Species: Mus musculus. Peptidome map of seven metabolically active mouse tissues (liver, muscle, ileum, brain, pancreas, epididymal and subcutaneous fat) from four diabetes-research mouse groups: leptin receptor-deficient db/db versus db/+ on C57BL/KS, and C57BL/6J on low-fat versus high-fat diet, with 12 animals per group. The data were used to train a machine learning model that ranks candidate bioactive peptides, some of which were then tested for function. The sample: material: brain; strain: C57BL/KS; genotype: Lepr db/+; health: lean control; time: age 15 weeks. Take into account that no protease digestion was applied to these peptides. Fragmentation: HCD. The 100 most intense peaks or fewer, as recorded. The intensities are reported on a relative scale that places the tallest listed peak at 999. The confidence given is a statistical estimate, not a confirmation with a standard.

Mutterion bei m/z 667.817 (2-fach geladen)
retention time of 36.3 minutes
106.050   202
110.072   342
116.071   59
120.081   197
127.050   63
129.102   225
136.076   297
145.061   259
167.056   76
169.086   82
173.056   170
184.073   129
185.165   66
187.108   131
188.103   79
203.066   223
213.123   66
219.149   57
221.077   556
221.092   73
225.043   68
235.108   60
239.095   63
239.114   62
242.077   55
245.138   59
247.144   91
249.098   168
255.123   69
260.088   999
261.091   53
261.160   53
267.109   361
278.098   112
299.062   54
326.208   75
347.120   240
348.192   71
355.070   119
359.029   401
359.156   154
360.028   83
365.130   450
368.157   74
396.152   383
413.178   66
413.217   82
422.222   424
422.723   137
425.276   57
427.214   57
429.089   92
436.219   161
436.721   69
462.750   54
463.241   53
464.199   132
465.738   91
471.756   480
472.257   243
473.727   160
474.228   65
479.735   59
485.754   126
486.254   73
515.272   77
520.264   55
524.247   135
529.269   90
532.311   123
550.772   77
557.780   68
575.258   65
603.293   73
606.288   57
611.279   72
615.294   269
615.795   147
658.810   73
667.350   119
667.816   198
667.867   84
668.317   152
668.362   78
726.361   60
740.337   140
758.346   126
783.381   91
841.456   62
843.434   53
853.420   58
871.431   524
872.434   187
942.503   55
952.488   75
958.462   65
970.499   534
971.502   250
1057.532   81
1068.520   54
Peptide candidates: {"(+42.01)-SHEKSFLVSGDS": "very strong"}
PTMs: acetylation on the N-terminus
Formula: C57H87N15O22
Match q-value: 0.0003
Neutral mass: 1333.619 Da
Residues the ladder does not order: none
Annotated peaks:
y1: 106.050
H immonium: 110.072
F immonium: 120.081
int(SG-H2O): 127.050
int(SG): 145.061
int(GD): 173.056
int(VS): 187.108
y2-H2O: 203.066
y2: 221.077
int(SF): 235.108
a2: 239.114
b2-H2O: 249.098
y3-H2O: 260.088
y3-H2O M+1: 261.091
int(FL): 261.160
b2: 267.109
y3: 278.098
y4-H2O: 347.120
int(SFL): 348.192
int(VSGD): 359.156
y4: 365.130
a3: 368.157
b3: 396.152
b7-H2O(2+): 427.214
b7(2+): 436.219
b7(2+) M+1: 436.721
y5: 464.199
b8(2+): 485.754
b8(2+) M+1: 486.254
b9-H2O(2+): 520.264
b4: 524.247
b9(2+): 529.269
b10(2+): 557.780
y11(2+): 603.293
b11-H2O(2+): 606.288
b5: 611.279
b11(2+): 615.294
b11(2+) M+1: 615.795
p-H2O(2+): 658.810
p(2+): 667.816
p(2+) M+1: 668.317
b6-H2O: 740.337
b6: 758.346
a7: 843.434
b7-H2O: 853.420
b7: 871.431
b7 M+1: 872.434
a8: 942.503
b8-H2O: 952.488
b8: 970.499
b8 M+1: 971.502
b9: 1057.532
y10: 1068.520